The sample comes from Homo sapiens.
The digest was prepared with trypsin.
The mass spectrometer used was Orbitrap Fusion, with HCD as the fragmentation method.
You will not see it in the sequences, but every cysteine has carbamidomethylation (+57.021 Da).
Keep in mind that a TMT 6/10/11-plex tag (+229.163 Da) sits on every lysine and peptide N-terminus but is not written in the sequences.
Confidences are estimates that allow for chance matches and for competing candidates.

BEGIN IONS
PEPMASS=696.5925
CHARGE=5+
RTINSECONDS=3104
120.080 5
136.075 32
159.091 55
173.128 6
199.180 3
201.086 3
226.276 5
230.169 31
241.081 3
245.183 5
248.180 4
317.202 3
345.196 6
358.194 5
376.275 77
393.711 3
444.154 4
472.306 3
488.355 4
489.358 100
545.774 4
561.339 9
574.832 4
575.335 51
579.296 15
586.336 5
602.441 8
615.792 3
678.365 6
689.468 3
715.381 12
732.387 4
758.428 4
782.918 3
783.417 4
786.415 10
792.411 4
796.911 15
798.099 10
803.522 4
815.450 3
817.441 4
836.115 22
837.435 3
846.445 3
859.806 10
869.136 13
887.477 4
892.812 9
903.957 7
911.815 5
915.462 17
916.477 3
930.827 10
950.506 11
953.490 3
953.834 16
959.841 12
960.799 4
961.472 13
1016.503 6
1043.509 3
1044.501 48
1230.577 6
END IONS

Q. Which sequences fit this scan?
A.
#1 SFDVNKPGCEVDDLKGGVAGGSILK (confidence 0.99)

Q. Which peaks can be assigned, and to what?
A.
m/z 120.080: imm F
m/z 230.169: tag ion
m/z 245.183: y2++
m/z 317.202: b1
m/z 376.275: y1
m/z 444.154: int PGCE
m/z 472.306: int NK
m/z 489.358: y2
m/z 575.335: b6++
m/z 579.296: b3
m/z 602.441: y3
m/z 678.365: b4
m/z 689.468: y4
m/z 732.387: b9++
m/z 792.411: b5
m/z 796.911: b10++
m/z 798.099: b15+++
m/z 803.522: y6
m/z 836.115: b17+++
m/z 837.435: b11-H2O++
m/z 846.445: b11++
m/z 869.136: b18+++
m/z 892.812: b19+++
m/z 903.957: b12++
m/z 911.815: b20+++
m/z 930.827: b21+++
m/z 959.841: b22+++
m/z 961.472: b13++